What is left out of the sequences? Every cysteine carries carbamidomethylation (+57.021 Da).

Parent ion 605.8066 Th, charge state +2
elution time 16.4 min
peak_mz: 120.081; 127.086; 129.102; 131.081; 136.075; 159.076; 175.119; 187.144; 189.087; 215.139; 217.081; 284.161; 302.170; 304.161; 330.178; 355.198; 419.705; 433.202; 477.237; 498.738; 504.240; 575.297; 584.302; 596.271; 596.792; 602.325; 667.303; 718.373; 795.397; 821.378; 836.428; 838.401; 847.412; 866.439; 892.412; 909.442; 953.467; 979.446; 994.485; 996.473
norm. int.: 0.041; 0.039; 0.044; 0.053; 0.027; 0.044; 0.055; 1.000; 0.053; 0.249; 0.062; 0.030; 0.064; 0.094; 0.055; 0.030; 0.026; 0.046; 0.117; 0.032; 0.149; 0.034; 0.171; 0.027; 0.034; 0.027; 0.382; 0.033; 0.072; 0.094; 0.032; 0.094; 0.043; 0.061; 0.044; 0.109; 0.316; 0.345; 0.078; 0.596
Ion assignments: y1 +R 175.119 | y2 +E 304.161 | y3 +E 433.202 | y4 +A 504.240 | y5 +Y 667.303 | y6 +K(+43.01) 838.401 | y6++ 419.705 | y7 +A 909.442 | y8 +S 996.473 | y8++ 498.738 | b2 +TI 215.139 | b3 +S 302.170 | y6-NH3 821.378 | y7-NH3 892.412 | y8-NH3 979.446 | b3-H2O 284.161 | b4-H2O 355.198 | a2 187.144 | internal-SA-CO 131.081 | internal-SA 159.076 | internal-SAK(+43.01) 330.178 | imm(Y) 136.075
Best match: TISAK(+43.01)YAEER
Reliability: 0.90
PTMs: carbamylation on K5
Mass error: -0.3 ppm
Matched intensity: 74%
Organism: Homo sapiens
Precursor neutral mass: 1209.599 Da

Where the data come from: Species sampled: Homo sapiens. Sample conditions: material: colon biopsy tissue; clinical group: severe ulcerative colitis; treatment: none (no infliximab history). Proteolytic enzyme: trypsin. Recorded with HCD fragmentation (instrument: Orbitrap Exploris 480).